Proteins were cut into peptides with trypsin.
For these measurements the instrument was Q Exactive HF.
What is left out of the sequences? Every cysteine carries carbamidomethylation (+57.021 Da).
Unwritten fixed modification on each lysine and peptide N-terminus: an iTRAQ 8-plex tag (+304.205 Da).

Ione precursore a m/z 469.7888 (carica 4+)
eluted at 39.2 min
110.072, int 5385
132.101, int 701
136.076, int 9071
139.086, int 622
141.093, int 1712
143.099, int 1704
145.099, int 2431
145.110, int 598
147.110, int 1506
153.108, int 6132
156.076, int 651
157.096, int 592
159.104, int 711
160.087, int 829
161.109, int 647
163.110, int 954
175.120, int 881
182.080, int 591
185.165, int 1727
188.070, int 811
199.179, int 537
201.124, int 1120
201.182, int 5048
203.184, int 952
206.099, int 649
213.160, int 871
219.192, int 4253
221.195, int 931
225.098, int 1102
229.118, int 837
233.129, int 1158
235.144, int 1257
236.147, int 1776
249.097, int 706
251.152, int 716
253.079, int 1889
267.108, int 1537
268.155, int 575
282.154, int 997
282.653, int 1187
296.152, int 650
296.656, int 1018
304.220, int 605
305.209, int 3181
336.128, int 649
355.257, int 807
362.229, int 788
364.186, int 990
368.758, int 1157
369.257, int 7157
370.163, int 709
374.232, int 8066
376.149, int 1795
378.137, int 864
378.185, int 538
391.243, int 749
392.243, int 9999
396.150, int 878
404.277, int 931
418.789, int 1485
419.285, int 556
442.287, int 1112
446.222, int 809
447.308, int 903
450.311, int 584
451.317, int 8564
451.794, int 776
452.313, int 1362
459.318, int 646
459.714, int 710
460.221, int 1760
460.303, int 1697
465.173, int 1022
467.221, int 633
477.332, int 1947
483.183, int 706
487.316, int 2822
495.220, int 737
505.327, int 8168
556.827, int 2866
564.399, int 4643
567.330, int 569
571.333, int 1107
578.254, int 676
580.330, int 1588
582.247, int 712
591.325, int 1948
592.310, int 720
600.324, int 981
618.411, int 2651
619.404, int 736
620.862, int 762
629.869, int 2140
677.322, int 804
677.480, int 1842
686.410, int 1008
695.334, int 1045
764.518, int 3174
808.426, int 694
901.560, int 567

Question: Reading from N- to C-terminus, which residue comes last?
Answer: K (lysine).

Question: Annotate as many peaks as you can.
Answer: 451.317 -> y1 +K, 564.399 -> y2 +I, 677.480 -> y3 +I, 764.518 -> y4 +S, 901.560 -> y5 +H, 580.330 -> y7^2 +EE, 629.869 -> y8^2 +V, 686.410 -> y9^2 +L, 392.243 -> b1 +S, 505.327 -> b2 +I, 618.411 -> b3 +L, 556.827 -> b7^2, 600.324 -> b8^2 +S, 442.287 -> y5-18^2, 571.333 -> y7-18^2, 620.862 -> y8-18^2, 487.316 -> b2-18, 591.325 -> b8-18^2, 477.332 -> a2, 378.137 -> internal EEH-18, 396.150 -> internal EEH, 467.221 -> internal EHSI, 483.183 -> internal EEHS, 495.220 -> internal VEEH, 110.072 -> immonium H, 305.209 -> intact tag

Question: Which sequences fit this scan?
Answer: {"SILVEEHSIIK": "99%"}